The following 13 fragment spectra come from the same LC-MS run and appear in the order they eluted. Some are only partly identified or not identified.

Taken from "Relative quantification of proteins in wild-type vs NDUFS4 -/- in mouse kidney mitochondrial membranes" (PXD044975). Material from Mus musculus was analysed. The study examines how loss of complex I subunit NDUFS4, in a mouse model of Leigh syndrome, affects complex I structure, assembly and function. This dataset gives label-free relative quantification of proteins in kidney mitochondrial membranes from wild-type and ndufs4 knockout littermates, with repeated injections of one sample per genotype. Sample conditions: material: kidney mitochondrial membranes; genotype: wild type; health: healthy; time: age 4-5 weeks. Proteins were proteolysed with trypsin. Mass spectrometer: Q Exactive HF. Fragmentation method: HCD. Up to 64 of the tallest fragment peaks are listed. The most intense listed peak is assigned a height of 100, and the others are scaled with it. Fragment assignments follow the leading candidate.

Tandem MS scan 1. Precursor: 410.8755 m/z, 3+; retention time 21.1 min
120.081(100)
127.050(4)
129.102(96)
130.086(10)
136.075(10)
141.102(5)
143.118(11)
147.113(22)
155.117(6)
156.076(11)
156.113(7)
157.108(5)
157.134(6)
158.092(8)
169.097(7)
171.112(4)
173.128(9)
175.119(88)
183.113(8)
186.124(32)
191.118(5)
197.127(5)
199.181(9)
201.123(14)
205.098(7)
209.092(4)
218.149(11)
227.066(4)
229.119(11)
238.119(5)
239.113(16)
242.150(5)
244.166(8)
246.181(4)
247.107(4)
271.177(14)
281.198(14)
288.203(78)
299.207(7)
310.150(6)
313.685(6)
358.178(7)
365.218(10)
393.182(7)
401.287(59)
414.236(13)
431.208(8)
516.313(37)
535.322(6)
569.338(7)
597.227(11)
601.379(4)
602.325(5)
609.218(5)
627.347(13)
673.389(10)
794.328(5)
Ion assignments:
147.113	y1+ +K
218.149	y2+ +A
365.218	y3+ +F
183.113	y3++
535.322	y5+ +AV
239.113	b2+ +TH
597.227	b6+
129.102	y1-H2O+
130.086	y1-NH3+
201.123	y2-NH3+
120.081	immonium F
Proposed peptides:
1) THGGEDVAVFAK	85%
2) something unlisted	15%
Formula: C54H83N15O18; Mass error: +0.5 ppm; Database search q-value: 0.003; Cleavage: one end was not made by the enzyme; Order not fixed by the main ion series: T1-H2, G3-D6, A8-V9

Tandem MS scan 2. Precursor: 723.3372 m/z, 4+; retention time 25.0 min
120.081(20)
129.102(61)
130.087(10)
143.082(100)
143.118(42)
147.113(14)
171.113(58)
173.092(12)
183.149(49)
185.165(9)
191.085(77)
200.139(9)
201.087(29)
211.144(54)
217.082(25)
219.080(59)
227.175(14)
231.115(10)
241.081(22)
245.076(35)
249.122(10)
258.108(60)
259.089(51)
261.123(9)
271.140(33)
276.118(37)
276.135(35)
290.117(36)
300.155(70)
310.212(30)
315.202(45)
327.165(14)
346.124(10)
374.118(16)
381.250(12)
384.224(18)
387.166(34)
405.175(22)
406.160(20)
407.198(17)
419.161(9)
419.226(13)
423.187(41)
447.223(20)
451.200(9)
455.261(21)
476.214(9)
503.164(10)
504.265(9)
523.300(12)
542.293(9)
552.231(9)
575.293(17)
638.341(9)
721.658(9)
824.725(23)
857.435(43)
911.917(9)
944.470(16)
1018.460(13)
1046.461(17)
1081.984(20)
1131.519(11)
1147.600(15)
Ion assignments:
147.113	y1+ +K
315.202	y3+ +PA
523.300	y5+ +AH
911.917	y17++
1046.461	y20++ +GPD
1081.984	y21++ +A
721.658	y21+++
1131.519	y22++ +V
824.725	y24+++ +PL
219.080	b2+ +SM
290.117	b3+ +A
419.161	b4+ +E
129.102	y1-H2O+
130.087	y1-NH3+
200.139	y2-H2O+
191.085	a2+
310.212	internal PLV
346.124	internal ESE
381.250	internal PLVA
Proposed peptides:
1) SMAEPLVAGPDEKGETSAESEHDAHPAK	90%
Formula: C120H188N34O47S; Mass error: +3.8 ppm; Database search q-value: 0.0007; Cleavage: one end was not made by the enzyme; Order not fixed by the main ion series: S1-M2, P5-L6, G9-D11, E12-D23, A24-H25, P26-A27

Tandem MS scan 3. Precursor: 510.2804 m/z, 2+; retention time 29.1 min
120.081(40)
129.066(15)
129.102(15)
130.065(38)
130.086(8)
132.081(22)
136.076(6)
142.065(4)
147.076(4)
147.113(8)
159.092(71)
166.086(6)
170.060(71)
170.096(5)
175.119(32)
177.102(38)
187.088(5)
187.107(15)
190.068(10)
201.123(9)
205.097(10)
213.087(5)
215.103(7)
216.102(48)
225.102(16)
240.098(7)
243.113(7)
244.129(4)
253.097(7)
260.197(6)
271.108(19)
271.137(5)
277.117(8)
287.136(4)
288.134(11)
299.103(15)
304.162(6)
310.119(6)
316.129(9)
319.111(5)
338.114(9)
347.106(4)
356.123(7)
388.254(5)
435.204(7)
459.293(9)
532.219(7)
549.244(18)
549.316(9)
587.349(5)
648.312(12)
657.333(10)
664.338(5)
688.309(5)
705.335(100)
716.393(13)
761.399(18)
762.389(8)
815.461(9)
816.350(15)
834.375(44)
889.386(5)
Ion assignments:
147.113	y1+ +K
260.197	y2+ +L
388.254	y4+ +GA
459.293	y5+ +A
587.349	y6+ +Q
716.393	y7+ +E
815.461	y8+ +V
205.097	b2+ +GF
304.162	b3+ +V
129.102	y1-H2O+
130.086	y1-NH3+
187.088	b2-H2O+
177.102	a2+
120.081	immonium F
Proposed peptides:
1) GFVEQAGALK	95%
Formula: C46H74N12O14; Mass error: +1.5 ppm; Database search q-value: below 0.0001; Cleavage: one end was not made by the enzyme; Order not fixed by the main ion series: G1-F2, G7-A8

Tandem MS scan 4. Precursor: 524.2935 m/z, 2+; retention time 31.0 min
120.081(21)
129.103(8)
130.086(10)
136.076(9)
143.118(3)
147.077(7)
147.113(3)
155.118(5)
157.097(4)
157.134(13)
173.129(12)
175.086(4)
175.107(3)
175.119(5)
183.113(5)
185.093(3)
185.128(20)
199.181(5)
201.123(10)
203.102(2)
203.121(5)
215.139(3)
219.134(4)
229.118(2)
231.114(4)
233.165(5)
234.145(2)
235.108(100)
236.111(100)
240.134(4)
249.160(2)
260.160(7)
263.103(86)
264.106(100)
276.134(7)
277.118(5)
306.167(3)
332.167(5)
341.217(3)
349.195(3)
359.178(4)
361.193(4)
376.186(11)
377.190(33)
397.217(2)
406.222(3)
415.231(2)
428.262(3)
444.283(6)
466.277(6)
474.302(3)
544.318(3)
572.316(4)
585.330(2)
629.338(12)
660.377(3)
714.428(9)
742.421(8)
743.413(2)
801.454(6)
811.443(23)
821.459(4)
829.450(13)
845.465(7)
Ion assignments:
219.134	y2+ +LS
306.167	y3+ +S
428.262	b4+
572.316	b6+ +GS
629.338	b7+ +G
742.421	b8+ +L
829.450	b9+ +S
415.231	b9++
201.123	y2-H2O+
811.443	b9-H2O+
406.222	b9-H2O++
544.318	a6+
714.428	a8+
801.454	a9+
Proposed peptides:
1) RTGIGSGLSLS	80%
2) something unlisted	20%

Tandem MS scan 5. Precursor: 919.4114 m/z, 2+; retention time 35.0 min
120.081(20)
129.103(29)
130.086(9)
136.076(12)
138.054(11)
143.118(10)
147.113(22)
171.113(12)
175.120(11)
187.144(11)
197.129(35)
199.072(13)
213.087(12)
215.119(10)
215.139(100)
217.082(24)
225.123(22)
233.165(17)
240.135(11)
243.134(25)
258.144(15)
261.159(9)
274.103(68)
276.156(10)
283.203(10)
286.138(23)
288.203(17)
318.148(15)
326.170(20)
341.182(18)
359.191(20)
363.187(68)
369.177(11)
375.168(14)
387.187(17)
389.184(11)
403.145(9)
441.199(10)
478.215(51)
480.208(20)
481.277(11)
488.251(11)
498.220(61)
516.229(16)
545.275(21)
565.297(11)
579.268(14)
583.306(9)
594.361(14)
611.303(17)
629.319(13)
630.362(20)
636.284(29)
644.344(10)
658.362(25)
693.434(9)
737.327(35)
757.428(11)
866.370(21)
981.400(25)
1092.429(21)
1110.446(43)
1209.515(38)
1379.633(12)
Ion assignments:
147.113	y1+ +K
276.156	y2+ +E
363.187	y3+ +S
478.215	y4+ +N[+0.9840]
579.268	y5+ +T
636.284	y6+ +G
737.327	y7+ +T
866.370	y8+ +E
981.400	y9+ +D
1110.446	y10+ +E
1209.515	y11+ +V
1379.633	y13+ +GL
243.134	b2+ +EL
516.229	b5+ +TDG
629.319	b6+ +L
129.103	y1-H2O+
130.086	y1-NH3+
258.144	y2-H2O+
1092.429	y10-H2O+
225.123	b2-H2O+
326.170	b3-H2O+
441.199	b4-H2O+
498.220	b5-H2O+
611.303	b6-H2O+
215.139	a2+
143.118	internal GL-CO
171.113	internal GL
199.072	internal TD-H2O
217.082	internal TD
274.103	internal TDG
286.138	internal DGL
387.187	internal LTDG
403.145	internal DETG
Proposed peptides:
1) ELTDGLVEDETGTN[+0.9840]SEK	99%
Formula: C74H120N18O36; Mass error: -1.6 ppm; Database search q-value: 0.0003; Order not fixed by the main ion series: E1-L2, T3-D4

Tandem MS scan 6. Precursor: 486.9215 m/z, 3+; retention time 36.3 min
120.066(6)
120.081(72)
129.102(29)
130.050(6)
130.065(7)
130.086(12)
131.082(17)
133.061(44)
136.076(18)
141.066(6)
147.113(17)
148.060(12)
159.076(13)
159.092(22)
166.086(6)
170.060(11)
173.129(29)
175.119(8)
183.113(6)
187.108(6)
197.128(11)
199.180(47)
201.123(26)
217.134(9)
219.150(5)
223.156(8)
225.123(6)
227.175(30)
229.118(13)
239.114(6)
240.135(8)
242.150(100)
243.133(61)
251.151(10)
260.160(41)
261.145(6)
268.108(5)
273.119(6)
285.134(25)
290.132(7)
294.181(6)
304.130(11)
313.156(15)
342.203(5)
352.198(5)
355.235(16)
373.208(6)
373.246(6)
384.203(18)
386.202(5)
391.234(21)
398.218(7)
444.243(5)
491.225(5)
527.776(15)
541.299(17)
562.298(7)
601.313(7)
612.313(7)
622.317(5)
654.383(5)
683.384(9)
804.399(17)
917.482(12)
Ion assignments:
147.113	y1+ +K
294.181	y2+ +F
391.234	y3+ +P
562.298	y5+ +GN
804.399	y7+ +NQ
917.482	y8+ +I
527.776	y9++ +H
601.313	y10++ +F
159.076	b2+ +GT
129.102	y1-H2O+
130.086	y1-NH3+
141.066	b2-H2O+
240.135	b3-H2O+
131.082	a2+
384.203	internal VFH
398.218	internal FHI
120.081	immonium F
Proposed peptides:
1) GTVFHINQGNPFK	99%
Formula: C67H99N19O18; Mass error: +0.8 ppm; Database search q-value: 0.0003; Cleavage: one end was not made by the enzyme; Order not fixed by the main ion series: G1-T2, N7-Q8, G9-N10

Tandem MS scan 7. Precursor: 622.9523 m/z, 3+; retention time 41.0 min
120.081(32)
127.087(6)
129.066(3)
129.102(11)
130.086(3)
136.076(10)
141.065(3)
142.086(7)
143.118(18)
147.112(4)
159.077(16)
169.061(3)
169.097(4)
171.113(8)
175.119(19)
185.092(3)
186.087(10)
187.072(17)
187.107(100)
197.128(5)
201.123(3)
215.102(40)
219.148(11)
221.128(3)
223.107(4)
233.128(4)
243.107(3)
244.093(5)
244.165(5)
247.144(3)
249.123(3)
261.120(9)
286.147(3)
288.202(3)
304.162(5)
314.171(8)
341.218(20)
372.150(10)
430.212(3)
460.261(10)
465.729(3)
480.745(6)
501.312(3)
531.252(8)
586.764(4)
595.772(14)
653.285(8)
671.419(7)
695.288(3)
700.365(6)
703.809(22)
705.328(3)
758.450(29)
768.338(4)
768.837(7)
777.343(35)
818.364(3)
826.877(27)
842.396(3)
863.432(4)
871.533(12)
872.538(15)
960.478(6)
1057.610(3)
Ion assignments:
175.119	y1+ +R
304.162	y2+ +E
460.261	y3+ +R
430.212	y6++ +HFD
465.729	y7++ +A
531.252	y8++ +M
595.772	y9++ +E
653.285	y10++ +D
703.809	y11++ +T
777.343	y12++ +F
826.877	y13++ +V
215.102	b2+ +DV
314.171	b3+ +V
286.147	y2-H2O+
705.328	y5-NH3+
842.396	y6-NH3+
586.764	y9-H2O++
768.338	y12-H2O++
768.837	y12-NH3++
818.364	y13-NH3++
695.288	b12-H2O++
187.107	a2+
219.148	internal VF-CO
221.128	internal FT-CO
247.144	internal VF
249.123	internal FT
120.081	immonium F
Proposed peptides:
1) DVVFTDEMAHFDRER	99%
Formula: C80H119N23O27S; Mass error: -0.8 ppm; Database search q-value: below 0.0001; Cleavage: one end was not made by the enzyme; Order not fixed by the main ion series: D1-V2, H10-D12

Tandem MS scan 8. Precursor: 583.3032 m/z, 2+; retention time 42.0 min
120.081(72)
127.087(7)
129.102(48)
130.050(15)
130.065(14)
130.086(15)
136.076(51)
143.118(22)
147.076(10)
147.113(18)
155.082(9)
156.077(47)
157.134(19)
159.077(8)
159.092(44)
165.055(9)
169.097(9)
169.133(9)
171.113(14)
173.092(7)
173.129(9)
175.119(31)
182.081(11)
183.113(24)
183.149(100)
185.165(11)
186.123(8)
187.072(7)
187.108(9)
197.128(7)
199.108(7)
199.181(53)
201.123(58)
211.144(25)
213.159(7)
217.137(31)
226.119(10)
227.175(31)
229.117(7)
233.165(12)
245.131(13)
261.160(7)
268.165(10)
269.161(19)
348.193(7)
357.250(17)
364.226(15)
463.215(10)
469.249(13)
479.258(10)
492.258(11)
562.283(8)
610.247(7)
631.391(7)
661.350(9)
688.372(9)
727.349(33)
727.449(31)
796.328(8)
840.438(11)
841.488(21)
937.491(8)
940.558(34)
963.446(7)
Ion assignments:
156.077	y1+ +H
269.161	y2+ +L
727.349	y6+
840.438	y7+ +I
937.491	y8+ +P
469.249	y8++
229.117	b2+ +EV
201.123	a2+
159.092	immonium W
Proposed peptides:
1) EVPIGSWQLH	75%
2) something unlisted	25%

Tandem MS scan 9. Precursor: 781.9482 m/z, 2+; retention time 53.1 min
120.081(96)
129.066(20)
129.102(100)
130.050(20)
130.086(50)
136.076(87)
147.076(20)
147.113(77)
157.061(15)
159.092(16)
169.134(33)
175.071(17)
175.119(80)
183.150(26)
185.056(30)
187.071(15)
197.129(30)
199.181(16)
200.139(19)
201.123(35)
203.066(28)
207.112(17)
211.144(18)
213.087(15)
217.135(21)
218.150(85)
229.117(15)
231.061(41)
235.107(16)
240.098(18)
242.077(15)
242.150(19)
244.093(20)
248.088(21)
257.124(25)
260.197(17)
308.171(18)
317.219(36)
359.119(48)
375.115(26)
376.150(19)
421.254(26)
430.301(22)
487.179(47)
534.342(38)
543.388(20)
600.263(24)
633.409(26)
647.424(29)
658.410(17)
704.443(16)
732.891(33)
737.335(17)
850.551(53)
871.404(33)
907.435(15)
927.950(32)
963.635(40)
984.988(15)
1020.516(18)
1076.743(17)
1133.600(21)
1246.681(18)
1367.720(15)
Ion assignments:
147.113	y1+ +K
218.150	y2+ +A
317.219	y3+ +V
430.301	y4+ +L
543.388	y5+ +L
850.551	y8+ +GHL
963.635	y9+ +L
231.061	b2+ +DD
359.119	b3+ +Q
487.179	b4+ +Q
600.263	b5+ +L
907.435	b8+ +LGH
1020.516	b9+ +L
1133.600	b10+ +L
1246.681	b11+ +L
129.102	y1-H2O+
130.086	y1-NH3+
200.139	y2-H2O+
201.123	y2-NH3+
658.410	y12-NH3++
203.066	a2+
308.171	internal LGH
421.254	internal LLGH
Proposed peptides:
1) DDQQLLGHLLLVAK	99%
Formula: C70H119N19O21; Mass error: -0.6 ppm; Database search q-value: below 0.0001; Cleavage: one end was not made by the enzyme; Order not fixed by the main ion series: G7-H8

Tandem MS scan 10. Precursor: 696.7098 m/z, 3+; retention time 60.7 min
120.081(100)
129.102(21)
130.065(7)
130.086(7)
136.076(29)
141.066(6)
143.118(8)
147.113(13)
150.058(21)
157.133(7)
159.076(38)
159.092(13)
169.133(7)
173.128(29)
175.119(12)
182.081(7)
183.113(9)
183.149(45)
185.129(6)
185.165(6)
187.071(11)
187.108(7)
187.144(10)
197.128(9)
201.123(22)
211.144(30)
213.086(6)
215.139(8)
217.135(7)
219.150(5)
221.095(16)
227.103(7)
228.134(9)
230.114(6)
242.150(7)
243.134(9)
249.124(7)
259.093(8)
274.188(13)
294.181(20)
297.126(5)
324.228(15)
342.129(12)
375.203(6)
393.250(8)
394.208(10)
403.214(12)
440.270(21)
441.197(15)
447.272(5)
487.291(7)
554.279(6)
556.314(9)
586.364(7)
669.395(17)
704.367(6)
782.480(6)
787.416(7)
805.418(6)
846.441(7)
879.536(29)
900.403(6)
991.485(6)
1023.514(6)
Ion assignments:
147.113	y1+ +K
294.181	y2+ +F
393.250	y3+ +V
197.128	y3++
556.314	y4+ +Y
669.395	y5+ +L
782.480	y6+ +I
879.536	y7+ +P
440.270	y7++
187.071	b2+ +DA
991.485	b9+
129.102	y1-H2O+
130.086	y1-NH3+
159.076	a2+
324.228	internal PIL
447.272	internal PIVH
487.291	internal PILY
586.364	internal PILYV
120.081	immonium F
136.076	immonium Y
Proposed peptides:
1) DAPIVHQETFAPILYVFK	99%
Formula: C101H150N22O26; Mass error: -0.8 ppm; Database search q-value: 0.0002; Cleavage: one end was not made by the enzyme; Order not fixed by the main ion series: D1-A2, P3-T9, F10-A11

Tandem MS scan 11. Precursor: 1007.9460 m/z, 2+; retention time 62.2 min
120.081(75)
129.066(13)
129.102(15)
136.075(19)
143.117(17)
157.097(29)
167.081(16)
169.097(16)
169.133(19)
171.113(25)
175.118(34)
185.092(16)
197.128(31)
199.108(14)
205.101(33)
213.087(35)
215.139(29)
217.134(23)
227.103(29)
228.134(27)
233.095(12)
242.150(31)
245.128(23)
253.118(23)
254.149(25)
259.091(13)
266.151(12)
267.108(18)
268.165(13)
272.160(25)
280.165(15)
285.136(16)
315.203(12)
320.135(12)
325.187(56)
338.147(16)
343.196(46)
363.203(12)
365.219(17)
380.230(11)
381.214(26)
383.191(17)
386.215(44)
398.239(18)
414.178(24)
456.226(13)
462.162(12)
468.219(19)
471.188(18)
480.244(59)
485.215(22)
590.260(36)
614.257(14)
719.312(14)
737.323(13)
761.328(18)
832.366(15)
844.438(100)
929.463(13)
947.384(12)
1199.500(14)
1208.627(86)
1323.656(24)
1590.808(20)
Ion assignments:
253.118	y2+ +FS
590.260	y5+ +HEA
737.323	y6+ +F
1199.500	y10+
129.066	b2+ +AG
242.150	b3+ +L
343.196	b4+ +T
719.312	y6-H2O+
325.187	b4-H2O+
456.226	b5-H2O+
315.203	a4+
254.149	internal GLT-H2O
272.160	internal GLT
320.135	internal HEA-H2O
338.147	internal HEA
414.178	internal EFH
462.162	internal TMND
485.215	internal FHEA
120.081	immonium F
Proposed peptides:
1) AGLTMNDIDAFEFHEAFS	90%
Formula: C90H127N21O30S; Mass error: -0.2 ppm; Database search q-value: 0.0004; Cleavage: one end was not made by the enzyme; Order not fixed by the main ion series: A1-G2, M5-I8, D9-E12, H14-A16, F17-S18

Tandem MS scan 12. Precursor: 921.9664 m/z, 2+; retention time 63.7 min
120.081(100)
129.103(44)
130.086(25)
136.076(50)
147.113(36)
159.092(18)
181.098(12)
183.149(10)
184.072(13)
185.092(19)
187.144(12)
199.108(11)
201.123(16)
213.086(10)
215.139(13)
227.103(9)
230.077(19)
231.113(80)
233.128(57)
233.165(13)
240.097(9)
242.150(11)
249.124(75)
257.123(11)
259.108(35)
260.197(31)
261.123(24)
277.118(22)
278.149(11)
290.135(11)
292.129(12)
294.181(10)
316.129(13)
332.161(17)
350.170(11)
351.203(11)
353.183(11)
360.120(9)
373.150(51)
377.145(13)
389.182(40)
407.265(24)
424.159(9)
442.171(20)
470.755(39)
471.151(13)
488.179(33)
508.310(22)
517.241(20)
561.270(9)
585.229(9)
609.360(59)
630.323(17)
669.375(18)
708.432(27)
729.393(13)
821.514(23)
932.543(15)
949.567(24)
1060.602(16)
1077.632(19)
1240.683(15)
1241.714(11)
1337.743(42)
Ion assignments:
147.113	y1+ +K
260.197	y2+ +I
407.265	y3+ +F
508.310	y4+ +T
609.360	y5+ +T
708.432	y6+ +V
821.514	y7+ +L
949.567	y8+ +Q
1077.632	y9+ +Q
1240.683	y10+ +Y
1337.743	y11+ +P
669.375	y11++
277.118	b2+ +EF
129.103	y1-H2O+
130.086	y1-NH3+
932.543	y8-NH3+
1060.602	y9-NH3+
259.108	b2-H2O+
373.150	b3-H2O+
488.179	b4-H2O+
585.229	b5-H2O+
249.124	a2+
185.092	internal DP-CO
201.123	internal VT
213.086	internal DP
230.077	internal ND
233.128	internal PY-CO
242.150	internal QL
257.123	internal QQ
261.123	internal PY
292.129	internal YQ
332.161	internal TTF-H2O
350.170	internal TTF
377.145	internal FND
389.182	internal PYQ
517.241	internal PYQQ
630.323	internal PYQQL
729.393	internal PYQQLV
120.081	immonium F
136.076	immonium Y
Proposed peptides:
1) EFNDPYQQLVTTFIK	99%
Formula: C86H127N19O26; Mass error: -0.9 ppm; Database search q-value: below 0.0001; Cleavage: one end was not made by the enzyme; Order not fixed by the main ion series: E1-F2, N3-D4

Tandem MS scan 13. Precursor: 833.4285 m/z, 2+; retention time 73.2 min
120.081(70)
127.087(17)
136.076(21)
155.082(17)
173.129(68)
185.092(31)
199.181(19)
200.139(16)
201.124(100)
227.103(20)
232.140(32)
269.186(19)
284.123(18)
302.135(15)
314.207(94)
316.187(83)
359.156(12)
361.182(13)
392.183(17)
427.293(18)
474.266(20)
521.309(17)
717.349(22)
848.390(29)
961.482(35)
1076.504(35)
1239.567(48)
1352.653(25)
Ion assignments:
232.140	y2+ +GR
361.182	y3+ +E
474.266	y4+ +L
717.349	y6+ +NE
848.390	y7+ +M
961.482	y8+ +I
1076.504	y9+ +D
1239.567	y10+ +Y
1352.653	y11+ +I
201.124	b2+ +SL
314.207	b3+ +I
427.293	b4+ +I
173.129	a2+
392.183	internal IYD
136.076	immonium Y
Proposed peptides:
1) SLIIYDIMNELEGR	99%
Formula: C73H120N18O24S; Mass error: -1.1 ppm; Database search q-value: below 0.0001; Cleavage: one end was not made by the enzyme; Order not fixed by the main ion series: S1-L2, N9-E10, G13-R14